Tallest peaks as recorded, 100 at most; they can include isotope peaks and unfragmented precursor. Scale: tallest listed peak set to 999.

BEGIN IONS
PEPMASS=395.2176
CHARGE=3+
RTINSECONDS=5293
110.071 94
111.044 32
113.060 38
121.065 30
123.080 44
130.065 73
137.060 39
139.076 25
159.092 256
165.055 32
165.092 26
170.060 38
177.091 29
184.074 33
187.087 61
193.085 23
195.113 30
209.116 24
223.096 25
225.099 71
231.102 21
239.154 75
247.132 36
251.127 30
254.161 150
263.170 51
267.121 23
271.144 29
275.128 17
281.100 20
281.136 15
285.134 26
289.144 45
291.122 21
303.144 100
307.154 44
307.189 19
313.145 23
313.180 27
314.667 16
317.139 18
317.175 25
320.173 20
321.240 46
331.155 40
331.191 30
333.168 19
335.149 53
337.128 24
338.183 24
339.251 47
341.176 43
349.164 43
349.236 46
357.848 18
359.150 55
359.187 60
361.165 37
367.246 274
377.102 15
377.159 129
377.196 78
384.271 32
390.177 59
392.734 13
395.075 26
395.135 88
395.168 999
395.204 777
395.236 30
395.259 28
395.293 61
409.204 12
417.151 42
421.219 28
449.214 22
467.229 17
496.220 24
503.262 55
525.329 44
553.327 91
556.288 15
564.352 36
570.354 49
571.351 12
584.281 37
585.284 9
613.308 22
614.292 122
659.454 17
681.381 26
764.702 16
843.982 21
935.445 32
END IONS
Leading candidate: RPIWQLSHF
Posterior probability: 99%
Mods: none | Calculated monoisotopic mass: 1182.6298 Da | Protein match: 3-hydroxy-3-methylglutaryl-coenzyme A reductase (HMGCR, P04035) | Protein's organism: Homo sapiens | Neutral mass: 1182.631 Da | Order not shown by the fragments: R1-P2, H8-F9
Assigned peaks:
110.071	imm H
159.092	imm W
254.161	b2
285.134	y2-H2O
303.144	y2
320.173	internal LSH-H2O
338.183	internal LSH
339.251	a3
349.236	b3-H2O
367.246	b3
390.177	y3
409.204	y6^2
503.262	y4
525.329	a4
553.327	b4
613.308	y5-H2O
614.292	y5-NH3
681.381	b5

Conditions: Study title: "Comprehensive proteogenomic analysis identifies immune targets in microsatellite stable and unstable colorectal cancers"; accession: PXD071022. The sample comes from Homo sapiens. Experimental condition: material: primary tumor tissue (colon); clinical group: colorectal adenocarcinoma; extract: HLA class I peptides (W6/32 immunoprecipitation). No protease step here; the peptides were measured undigested. Which instrument? Orbitrap Ascend.